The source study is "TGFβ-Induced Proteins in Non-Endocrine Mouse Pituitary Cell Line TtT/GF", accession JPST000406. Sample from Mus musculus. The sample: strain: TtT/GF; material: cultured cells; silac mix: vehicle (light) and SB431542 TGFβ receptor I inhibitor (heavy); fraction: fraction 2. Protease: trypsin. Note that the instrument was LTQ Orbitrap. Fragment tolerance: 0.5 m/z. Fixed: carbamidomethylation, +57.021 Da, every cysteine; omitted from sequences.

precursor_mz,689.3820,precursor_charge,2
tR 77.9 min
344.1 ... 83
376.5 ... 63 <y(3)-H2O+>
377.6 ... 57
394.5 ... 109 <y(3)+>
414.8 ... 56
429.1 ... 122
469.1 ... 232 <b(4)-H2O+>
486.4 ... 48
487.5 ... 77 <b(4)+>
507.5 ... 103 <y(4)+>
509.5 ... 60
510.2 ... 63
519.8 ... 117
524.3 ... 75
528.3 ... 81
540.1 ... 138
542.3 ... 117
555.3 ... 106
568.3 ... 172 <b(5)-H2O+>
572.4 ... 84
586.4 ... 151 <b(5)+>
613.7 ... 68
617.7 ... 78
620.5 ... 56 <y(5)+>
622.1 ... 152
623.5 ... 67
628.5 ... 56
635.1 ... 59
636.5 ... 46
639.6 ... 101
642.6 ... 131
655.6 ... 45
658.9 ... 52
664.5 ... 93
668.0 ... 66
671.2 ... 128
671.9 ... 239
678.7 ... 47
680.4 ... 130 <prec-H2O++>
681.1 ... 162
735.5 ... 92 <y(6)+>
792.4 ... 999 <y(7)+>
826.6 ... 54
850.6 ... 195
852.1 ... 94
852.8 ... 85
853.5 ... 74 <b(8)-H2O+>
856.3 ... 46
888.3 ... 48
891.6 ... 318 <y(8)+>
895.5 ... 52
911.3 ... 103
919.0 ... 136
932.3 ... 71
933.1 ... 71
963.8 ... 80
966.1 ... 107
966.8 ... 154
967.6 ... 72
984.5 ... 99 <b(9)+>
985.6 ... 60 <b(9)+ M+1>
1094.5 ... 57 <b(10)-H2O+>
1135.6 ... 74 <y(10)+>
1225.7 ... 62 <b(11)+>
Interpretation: EIDEVGDLLQLK[Label:13C(6)] (high)
Modifications: a heavy SILAC label on K12 | Formula: C54[13C]6H102N14O22 | Precursor error: +0.0 ppm | Intensity explained: 41% | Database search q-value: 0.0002 | Residues whose order the peaks leave open: E1-I2, D3-E4, Q10-L11